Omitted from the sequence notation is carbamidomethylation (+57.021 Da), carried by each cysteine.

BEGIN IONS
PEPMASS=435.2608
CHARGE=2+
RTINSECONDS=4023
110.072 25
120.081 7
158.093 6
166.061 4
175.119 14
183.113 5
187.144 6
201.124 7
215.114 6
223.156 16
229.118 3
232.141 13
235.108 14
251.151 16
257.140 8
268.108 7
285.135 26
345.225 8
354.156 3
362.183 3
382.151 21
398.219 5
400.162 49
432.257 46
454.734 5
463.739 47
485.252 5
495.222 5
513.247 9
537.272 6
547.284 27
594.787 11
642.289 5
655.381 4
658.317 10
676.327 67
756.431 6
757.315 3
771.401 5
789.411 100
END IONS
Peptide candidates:
1. ITTFFLK	0.70
2. SIPNLIGR	0.05
3. something else	0.25
Neutral mass: 868.507 Da
Labelled peaks, taking the likeliest candidate:
120.081,immonium F
187.144,a2+
655.381,y5+
756.431,y6+
Probably mixed in: IDFHLEDSLGR/3 at m/z 434.55, with y1+ 175.119, b2+ 229.118, y2+ 232.141, y3+ 345.225, y4+ 432.257, b4+ 513.247, y5+ 547.284, y6+ 676.327, y7+ 789.411

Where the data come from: Sample organism: Moorella thermoacetica ATCC 39073. Conditions of this sample: strain: ATCC 39073. The peptides come from proteins digested with trypsin. The peptide ions were fragmented by HCD; the mass spectrometer was Orbitrap Fusion Lumos.